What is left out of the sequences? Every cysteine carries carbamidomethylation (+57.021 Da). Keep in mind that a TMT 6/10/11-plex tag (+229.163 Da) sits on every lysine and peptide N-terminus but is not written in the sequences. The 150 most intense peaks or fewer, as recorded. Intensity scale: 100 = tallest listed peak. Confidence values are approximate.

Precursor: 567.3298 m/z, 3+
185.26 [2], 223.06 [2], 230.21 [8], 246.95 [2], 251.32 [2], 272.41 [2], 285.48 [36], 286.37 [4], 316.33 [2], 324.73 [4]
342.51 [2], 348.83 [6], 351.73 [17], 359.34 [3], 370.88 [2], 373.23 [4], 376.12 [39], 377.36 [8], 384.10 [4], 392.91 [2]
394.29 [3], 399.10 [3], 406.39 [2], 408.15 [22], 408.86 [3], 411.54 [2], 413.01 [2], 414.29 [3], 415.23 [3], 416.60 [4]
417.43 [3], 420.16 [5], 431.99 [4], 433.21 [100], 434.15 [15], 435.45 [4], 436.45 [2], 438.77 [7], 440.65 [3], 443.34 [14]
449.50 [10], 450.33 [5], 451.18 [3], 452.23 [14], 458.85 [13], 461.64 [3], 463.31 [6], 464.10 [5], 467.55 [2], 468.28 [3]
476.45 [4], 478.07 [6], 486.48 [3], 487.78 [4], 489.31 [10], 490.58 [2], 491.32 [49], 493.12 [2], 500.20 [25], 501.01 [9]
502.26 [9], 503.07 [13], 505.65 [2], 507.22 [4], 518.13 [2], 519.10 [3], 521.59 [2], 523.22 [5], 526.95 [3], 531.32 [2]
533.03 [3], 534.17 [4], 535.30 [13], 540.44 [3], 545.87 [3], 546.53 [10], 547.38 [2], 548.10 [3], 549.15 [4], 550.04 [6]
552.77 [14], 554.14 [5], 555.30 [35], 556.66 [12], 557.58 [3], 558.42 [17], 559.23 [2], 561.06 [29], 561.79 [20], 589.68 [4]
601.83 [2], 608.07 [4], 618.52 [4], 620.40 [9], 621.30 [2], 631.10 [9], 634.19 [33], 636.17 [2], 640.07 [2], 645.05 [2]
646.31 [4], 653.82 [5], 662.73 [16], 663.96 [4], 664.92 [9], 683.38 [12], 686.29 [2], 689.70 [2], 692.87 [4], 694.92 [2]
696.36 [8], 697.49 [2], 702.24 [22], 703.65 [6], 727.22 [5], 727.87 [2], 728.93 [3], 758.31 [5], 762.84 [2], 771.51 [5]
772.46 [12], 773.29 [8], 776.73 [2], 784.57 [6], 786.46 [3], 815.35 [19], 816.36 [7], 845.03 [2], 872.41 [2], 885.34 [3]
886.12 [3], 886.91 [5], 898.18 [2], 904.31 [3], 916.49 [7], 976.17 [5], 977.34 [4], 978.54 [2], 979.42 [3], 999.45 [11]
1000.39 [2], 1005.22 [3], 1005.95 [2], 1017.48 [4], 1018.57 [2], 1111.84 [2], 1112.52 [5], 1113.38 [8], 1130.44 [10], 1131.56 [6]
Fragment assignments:
376.12 → y1 +K
433.21 → y2 +G
285.48 → y3(2+) +H
683.38 → y4 +L
443.34 → y6(2+) +TT
535.30 → y8(2+) +AI
502.26 → b3 +SAN
631.10 → b4 +E
702.24 → b5 +A
815.35 → b6 +I
408.15 → b6(2+)
916.49 → b7 +T
458.85 → b7(2+)
1017.48 → b8 +T
1130.44 → b9 +L
634.19 → b10(2+) +H
662.73 → b11(2+) +G
999.45 → b8-H2O
500.20 → y7(2+) or b8-H2O(2+)
434.15 → y2 13C
816.36 → b6 13C
1018.57 → b8 13C
1131.56 → b9 13C
Interpretation: SANEAITTLHGK, confident
PTMs: only the fixed ones
Molecular formula: C68[13C]8H128N18[15N]2O23
Calculated mass: 1698.9670 Da
Precursor error: +0.3 ppm
Intensity explained: 40%
Bonds covered: 9 of 11
Organism: Mus musculus
Stretches of unproven order: S1-N3

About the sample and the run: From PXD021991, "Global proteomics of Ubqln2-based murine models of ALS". The study's record names Homo sapiens and Mus musculus. Sample details: material: hippocampus; tmt channels: Ubqln2 knockout and wild type littermates mixed; method: TMT10-plex SPS-MS3, Orbitrap Fusion; fraction: 7. The digesting enzyme was trypsin. Fragment ions were generated by CID. Expect fragment mass errors of up to 0.5 m/z.